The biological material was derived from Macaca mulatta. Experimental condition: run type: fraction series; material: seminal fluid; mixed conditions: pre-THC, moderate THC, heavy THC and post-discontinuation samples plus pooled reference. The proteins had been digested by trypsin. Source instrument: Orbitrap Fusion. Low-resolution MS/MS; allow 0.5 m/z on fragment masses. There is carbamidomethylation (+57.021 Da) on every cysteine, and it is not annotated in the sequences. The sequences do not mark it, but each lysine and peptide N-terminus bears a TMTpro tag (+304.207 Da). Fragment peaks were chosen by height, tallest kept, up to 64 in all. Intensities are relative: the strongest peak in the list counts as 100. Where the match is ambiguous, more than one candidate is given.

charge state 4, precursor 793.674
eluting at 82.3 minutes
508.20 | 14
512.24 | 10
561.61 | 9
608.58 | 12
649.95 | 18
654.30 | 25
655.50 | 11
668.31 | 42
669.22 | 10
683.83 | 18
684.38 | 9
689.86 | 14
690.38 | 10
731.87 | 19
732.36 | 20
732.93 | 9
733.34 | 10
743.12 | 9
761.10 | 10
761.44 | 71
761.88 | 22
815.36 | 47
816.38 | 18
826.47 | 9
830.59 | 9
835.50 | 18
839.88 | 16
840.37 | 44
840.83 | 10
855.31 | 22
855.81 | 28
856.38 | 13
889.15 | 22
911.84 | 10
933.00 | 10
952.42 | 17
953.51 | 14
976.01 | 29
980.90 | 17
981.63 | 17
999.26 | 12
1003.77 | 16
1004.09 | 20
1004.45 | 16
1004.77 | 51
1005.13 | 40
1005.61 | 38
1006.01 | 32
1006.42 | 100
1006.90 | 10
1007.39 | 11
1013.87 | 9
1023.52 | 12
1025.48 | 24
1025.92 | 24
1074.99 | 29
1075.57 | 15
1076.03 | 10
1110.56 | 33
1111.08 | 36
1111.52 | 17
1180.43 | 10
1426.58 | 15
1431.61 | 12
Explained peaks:
  1006.42 y6-NH3
  815.36 y4
  840.37 y16³⁺
  668.31 y3
  1111.08 b14²⁺
  1074.99 b13²⁺
  976.01 b11²⁺
  654.30 b3
  1025.48 b12²⁺
  855.31 b9²⁺
  732.36 y10²⁺
  816.38 y4 13C
  952.42 y5
  689.86 b6²⁺
  508.20 y2
  1023.52 y6
  669.22 y3 13C
  911.84 b10²⁺
  933.00 y18³⁺
  512.24 y6²⁺
Best candidate: AYDYEKSEDLQVVAHFCGK, probability 99%
Molecular formula: C124[13C]21H222N28[15N]6O42S
Share of listed intensity explained: 40%
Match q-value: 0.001
Stretches of unproven order: Y2-D3, Y4-K6, S7-D9, G18-K19